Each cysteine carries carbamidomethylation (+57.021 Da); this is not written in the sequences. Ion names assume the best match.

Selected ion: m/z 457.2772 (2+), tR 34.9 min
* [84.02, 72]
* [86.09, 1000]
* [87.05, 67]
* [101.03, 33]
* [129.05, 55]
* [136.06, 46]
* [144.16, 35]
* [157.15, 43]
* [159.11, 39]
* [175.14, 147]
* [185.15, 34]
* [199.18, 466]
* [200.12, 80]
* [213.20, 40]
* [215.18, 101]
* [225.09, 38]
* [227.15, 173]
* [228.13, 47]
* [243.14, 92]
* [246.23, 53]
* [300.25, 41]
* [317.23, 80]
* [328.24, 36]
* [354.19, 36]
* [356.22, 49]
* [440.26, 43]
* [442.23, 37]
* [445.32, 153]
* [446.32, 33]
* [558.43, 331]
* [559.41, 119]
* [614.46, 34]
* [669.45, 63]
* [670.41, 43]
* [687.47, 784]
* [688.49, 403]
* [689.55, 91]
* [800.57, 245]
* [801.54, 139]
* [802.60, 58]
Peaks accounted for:
  157.15 y1-H2O
  175.14 y1
  199.18 a2
  227.15 b2
  246.23 y2
  300.25 y3-NH3
  317.23 y3
  328.24 a3
  356.22 b3
  445.32 y4
  446.32 y4 iso1
  558.43 y5
  559.41 y5 iso1
  669.45 y6-H2O
  687.47 y6
  688.49 y6 iso1
  800.57 y7
  801.54 y7 iso1
Suggested sequence: ILELQAAR
Match confidence: confident
Modifications: none
Elemental formula: C40H72N12O12
Calculated mass: 912.5393 Da
Intensity explained: 61%
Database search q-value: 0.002
Observed mass: 912.540 Da

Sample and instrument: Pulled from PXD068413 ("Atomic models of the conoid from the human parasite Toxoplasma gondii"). Sample species: Toxoplasma gondii. Protein cleavage by trypsin. MS/MS acquired on Orbitrap Eclipse. Fragments were measured at unit resolution, so match them within 0.5 m/z.